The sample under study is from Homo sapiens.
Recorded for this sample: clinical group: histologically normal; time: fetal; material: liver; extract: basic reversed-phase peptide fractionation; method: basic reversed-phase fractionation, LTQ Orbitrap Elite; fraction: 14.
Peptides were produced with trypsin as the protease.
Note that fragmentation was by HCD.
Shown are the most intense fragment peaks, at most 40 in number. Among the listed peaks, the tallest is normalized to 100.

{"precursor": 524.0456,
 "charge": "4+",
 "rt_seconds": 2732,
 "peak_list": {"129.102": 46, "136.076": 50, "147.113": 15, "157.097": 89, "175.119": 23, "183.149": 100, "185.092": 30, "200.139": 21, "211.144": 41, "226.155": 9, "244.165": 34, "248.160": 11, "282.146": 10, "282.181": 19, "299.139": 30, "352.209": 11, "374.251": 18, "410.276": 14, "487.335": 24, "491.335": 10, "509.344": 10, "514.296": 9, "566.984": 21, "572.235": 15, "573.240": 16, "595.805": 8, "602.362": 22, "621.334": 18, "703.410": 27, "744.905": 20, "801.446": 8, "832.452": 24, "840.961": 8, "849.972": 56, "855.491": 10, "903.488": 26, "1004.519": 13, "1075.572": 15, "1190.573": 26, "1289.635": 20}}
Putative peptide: SPPIPLAKVDATAETDLAKR (confident, 99%)
Elemental formula: C92H157N25O30
Precursor mass error: +0.2 ppm
Neutral mass: 2092.153 Da
Assignments:
  175.119 y1
  374.251 y3
  487.335 y4
  602.362 y5
  703.410 y6
  352.209 y6++
  832.452 y7
  903.488 y8
  1075.572 y10
  595.805 y11++
  744.905 y14++
  801.446 y15++
  849.972 y16++
  566.984 y16+++
  185.092 b2
  282.146 b3
  840.961 y16-H2O++
  157.097 a2
  183.149 int PI-CO
  200.139 int AK
  211.144 int PI
  282.181 int PLA
  410.276 int PLAK
  509.344 int PLAKV